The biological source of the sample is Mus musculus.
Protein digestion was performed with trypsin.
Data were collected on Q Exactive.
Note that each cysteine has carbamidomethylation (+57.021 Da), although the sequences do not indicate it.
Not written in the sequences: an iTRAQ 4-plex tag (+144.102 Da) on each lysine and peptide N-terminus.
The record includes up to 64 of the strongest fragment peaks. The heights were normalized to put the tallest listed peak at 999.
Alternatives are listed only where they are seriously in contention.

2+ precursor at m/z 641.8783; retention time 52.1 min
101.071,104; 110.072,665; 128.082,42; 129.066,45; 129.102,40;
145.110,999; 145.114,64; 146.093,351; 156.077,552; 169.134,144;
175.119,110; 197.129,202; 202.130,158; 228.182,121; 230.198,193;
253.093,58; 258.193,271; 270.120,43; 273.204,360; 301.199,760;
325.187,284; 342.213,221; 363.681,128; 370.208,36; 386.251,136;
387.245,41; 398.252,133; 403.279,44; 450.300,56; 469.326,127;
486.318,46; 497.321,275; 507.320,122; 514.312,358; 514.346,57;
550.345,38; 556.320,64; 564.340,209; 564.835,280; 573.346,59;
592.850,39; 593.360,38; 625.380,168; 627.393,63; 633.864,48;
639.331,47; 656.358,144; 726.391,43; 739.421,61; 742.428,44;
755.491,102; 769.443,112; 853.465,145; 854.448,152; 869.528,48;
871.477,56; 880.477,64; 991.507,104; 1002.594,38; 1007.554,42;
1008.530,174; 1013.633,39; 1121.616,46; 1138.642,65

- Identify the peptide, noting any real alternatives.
  * IQQLKNNH: 99%

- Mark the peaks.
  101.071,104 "immonium Q"; 110.072,665 "immonium H"; 128.082,42 "unknown"; 129.066,45 "unknown"; 129.102,40 "unknown";
145.110,999 "cleaved tag"; 145.114,64 "unknown"; 146.093,351 "unknown"; 156.077,552 "y1"; 169.134,144 "unknown";
175.119,110 "unknown"; 197.129,202 "unknown"; 202.130,158 "unknown"; 228.182,121 "unknown"; 230.198,193 "a1";
253.093,58 "y2-NH3"; 258.193,271 "b1"; 270.120,43 "y2"; 273.204,360 "unknown"; 301.199,760 "unknown";
325.187,284 "unknown"; 342.213,221 "unknown"; 363.681,128 "unknown"; 370.208,36 "int. QQL"; 386.251,136 "b2";
387.245,41 "unknown"; 398.252,133 "unknown"; 403.279,44 "unknown"; 450.300,56 "b5 2+"; 469.326,127 "unknown";
486.318,46 "a3"; 497.321,275 "unknown"; 507.320,122 "b6 2+"; 514.312,358 "b3"; 514.346,57 "int. QLK";
550.345,38 "unknown"; 556.320,64 "unknown"; 564.340,209 "b7 2+"; 564.835,280 "unknown"; 573.346,59 "unknown";
592.850,39 "unknown"; 593.360,38 "unknown"; 625.380,168 "unknown"; 627.393,63 "b4"; 633.864,48 "unknown";
639.331,47 "y4-NH3"; 656.358,144 "y4"; 726.391,43 "unknown"; 739.421,61 "unknown"; 742.428,44 "unknown";
755.491,102 "unknown"; 769.443,112 "y5"; 853.465,145 "unknown"; 854.448,152 "unknown"; 869.528,48 "unknown";
871.477,56 "unknown"; 880.477,64 "y6-NH3"; 991.507,104 "unknown"; 1002.594,38 "unknown"; 1007.554,42 "unknown";
1008.530,174 "y7-NH3"; 1013.633,39 "b6"; 1121.616,46 "unknown"; 1138.642,65 "unknown"

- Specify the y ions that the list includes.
  y1, y2, y4 and y5.